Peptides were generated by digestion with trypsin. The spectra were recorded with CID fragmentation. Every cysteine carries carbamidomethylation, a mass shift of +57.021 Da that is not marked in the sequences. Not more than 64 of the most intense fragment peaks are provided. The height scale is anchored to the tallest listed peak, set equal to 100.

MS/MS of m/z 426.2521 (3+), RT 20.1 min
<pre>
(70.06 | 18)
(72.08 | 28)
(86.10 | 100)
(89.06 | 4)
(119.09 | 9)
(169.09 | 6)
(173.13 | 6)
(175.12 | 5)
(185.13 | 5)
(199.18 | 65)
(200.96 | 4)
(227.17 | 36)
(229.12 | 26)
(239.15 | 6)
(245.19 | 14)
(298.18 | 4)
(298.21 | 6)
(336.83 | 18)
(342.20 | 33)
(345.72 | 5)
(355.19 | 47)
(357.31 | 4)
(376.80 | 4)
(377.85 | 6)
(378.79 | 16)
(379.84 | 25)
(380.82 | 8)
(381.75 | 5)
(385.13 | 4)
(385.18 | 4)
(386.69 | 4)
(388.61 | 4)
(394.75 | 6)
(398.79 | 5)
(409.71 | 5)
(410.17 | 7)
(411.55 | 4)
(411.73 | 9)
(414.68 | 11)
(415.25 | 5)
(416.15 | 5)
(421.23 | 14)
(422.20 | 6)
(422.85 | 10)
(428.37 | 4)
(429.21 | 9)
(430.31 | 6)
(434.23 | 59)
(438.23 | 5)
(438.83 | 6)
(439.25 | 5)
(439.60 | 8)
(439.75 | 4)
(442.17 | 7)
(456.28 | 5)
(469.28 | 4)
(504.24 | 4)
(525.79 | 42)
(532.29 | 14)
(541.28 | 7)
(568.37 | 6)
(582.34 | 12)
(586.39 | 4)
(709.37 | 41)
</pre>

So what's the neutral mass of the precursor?
First m/z − 1.00728, then × 3: 1275.734 Da.

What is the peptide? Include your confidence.
LLDLLPAAASHR
Confidence: 0.99

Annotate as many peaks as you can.
70.06 -> imm(P); 86.10 -> imm(L/I); 175.12 -> y1; 199.18 -> a2; 227.17 -> b2; 229.12 -> internal LD; 342.20 -> b3; 355.19 -> y7 2+; 411.73 -> y8 2+; 439.25 -> internal DLLP; 525.79 -> y10 2+; 541.28 -> y5; 568.37 -> b5; 582.34 -> y11 2+; 709.37 -> y7

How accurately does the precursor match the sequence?
The error is +3.6 ppm, given a calculated m/z of 426.2506.

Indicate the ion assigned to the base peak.
m/z 86.10 is identified as imm(L/I), representing the immonium ion of leucine or isoleucine.